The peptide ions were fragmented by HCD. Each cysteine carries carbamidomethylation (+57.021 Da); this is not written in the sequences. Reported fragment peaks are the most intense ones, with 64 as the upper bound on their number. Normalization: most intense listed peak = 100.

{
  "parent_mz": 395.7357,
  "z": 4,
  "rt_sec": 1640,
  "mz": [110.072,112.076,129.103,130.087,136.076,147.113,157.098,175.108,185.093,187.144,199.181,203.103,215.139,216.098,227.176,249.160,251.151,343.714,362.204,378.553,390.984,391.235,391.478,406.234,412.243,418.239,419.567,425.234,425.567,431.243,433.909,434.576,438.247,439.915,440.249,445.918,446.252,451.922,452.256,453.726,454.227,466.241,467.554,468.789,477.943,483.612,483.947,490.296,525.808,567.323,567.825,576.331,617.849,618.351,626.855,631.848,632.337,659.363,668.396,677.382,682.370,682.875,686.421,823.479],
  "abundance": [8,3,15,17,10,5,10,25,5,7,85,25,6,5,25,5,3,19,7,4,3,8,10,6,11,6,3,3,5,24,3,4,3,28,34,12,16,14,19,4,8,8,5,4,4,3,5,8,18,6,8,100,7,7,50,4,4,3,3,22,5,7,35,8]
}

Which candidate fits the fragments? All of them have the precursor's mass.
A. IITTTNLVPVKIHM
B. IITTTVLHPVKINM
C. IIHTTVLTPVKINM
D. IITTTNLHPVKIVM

D (IITTTNLHPVKIVM). Match counts for b and y ions: 10 for A, 7 for B, 3 for C and 14 for D.

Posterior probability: 0.99
Peak identities: 110.072 -> imm(H), 175.108 -> TT-28 internal, 185.093 -> TT-18 internal, 187.144 -> IT-28 internal, 199.181 -> a2, 203.103 -> TT internal, 215.139 -> IT internal, 216.098 -> TN internal, 227.176 -> b2, 251.151 -> LH internal, 343.714 -> y6^2+, 362.204 -> y3, 391.235 -> precursor-18^4+, 391.478 -> precursor-17^4+, 412.243 -> y7^2+, 418.239 -> y11^3+, 451.922 -> y12^3+, 452.256 -> y12^3+ iso1, 466.241 -> TNLH internal, 468.789 -> y8^2+, 490.296 -> y4, 525.808 -> y9^2+, 567.323 -> y10-18^2+, 567.825 -> y10-17^2+, 576.331 -> y10^2+, 617.849 -> y11-18^2+, 618.351 -> y11-17^2+, 626.855 -> y11^2+, 677.382 -> y12^2+, 686.421 -> y6, 823.479 -> y7